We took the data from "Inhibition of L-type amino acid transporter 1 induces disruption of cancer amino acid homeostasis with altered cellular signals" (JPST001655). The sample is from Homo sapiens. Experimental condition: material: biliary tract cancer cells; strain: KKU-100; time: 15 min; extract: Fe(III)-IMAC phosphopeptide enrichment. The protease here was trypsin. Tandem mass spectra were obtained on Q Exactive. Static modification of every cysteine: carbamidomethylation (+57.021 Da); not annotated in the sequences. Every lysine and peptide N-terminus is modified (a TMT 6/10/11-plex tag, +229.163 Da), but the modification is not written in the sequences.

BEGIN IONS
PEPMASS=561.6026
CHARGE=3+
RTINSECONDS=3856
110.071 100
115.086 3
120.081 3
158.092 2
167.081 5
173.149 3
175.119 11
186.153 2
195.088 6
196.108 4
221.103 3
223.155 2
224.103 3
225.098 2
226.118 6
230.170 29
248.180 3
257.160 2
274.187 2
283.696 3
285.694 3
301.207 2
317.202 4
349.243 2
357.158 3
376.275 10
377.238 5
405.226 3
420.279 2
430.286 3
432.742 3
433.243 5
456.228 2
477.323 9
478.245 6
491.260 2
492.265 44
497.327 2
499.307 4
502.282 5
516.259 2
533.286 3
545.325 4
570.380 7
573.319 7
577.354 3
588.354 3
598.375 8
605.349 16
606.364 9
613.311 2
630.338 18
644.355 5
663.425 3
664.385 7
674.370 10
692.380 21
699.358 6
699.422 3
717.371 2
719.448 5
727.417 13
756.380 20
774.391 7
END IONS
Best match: FDLSHGS(ph)PQMVR
Probability correct: 0.80
Other contenders: FDLS(ph)HGSPQMVR (0.20)
These differ only in where the modification sits.
Organism: Homo sapiens
Observed mass: 1681.786 Da
Assignments, assuming the first: 175.119 is y1, 274.187 is y2, 405.226 is y3, 533.286 is y4, 630.338 is y5, 377.238 is b1, 492.265 is b2, 605.349 is b3, 692.380 is b4, 158.092 is y1-17, 257.160 is y2-17, 516.259 is y4-17, 613.311 is y5-17, 699.358 is y6-98, 756.380 is y7-98, 674.370 is b4-18, 478.245 is b7-98^2, 349.243 is a1, 577.354 is a3, 664.385 is a4, 195.088 is int. HG, 225.098 is int. SH, 226.118 is int. PQ, 357.158 is int. PQM, 456.228 is int. PQMV, 110.071 is imm H, 120.081 is imm F, 230.170 is tag ion